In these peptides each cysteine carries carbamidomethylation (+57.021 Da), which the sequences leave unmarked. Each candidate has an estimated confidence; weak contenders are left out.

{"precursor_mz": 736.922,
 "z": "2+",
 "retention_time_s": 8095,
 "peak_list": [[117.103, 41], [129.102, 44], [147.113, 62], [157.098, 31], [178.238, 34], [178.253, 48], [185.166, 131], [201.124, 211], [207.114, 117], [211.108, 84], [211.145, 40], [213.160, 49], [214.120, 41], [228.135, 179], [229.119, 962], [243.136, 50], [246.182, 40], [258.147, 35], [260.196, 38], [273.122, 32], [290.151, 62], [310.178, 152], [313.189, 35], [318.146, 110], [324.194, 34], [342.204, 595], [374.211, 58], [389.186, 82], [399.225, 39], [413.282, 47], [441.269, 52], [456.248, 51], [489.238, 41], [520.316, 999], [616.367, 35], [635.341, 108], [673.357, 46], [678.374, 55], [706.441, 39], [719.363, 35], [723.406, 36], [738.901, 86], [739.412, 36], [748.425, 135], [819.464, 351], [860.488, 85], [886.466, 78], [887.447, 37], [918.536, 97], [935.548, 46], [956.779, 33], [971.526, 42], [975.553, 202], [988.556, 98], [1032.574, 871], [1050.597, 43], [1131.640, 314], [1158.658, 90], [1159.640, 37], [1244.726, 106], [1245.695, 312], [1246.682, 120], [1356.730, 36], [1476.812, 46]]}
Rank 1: VELVGGVALDPLYK
Confidence: confident, 99%
Next best: none in contention
Mods: none
Calculated monoisotopic mass: 1471.8286 Da
Explained intensity: 72%
Protein: Single-stranded DNA-binding protein, mitochondrial (mtss-1, P34496)
Location: 57-70
Organism: Caenorhabditis elegans
Observed mass: 1471.829 Da
Residues whose order the peaks leave open: V1-E2
Peaks accounted for:
520.316 → y4
229.119 → b2
1032.574 → y10
342.204 → b3
819.464 → y7
1131.640 → y11
201.124 → a2
975.553 → y9
310.178 → y2
748.425 → y6
185.166 → internal LV-CO
635.341 → y5
1244.726 → y12
918.536 → y8
211.108 → b2-H2O
147.113 → y1
374.211 → internal PLY
441.269 → b4
243.136 → internal EL
213.160 → internal LV
129.102 → y1-H2O
1050.597 → b11
489.238 → internal DPLY
214.120 → internal VGG
211.145 → internal PL
399.225 → internal ELVG
1356.730 → y13-NH3
313.189 → internal VGGV
324.194 → b3-H2O
157.098 → internal VG
Probable co-eluting peptide: VQSGIQMLQEIVK (2+), giving b2 228.135, y2 246.182, y5 616.367, y7 860.488, y8 988.556, y10 1158.658, y11 1245.695

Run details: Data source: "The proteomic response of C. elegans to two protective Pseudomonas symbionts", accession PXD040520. The sample was prepared from Caenorhabditis elegans. The proteins were cleaved with trypsin. The instrument was Orbitrap Fusion Lumos, and the fragmentation method was HCD.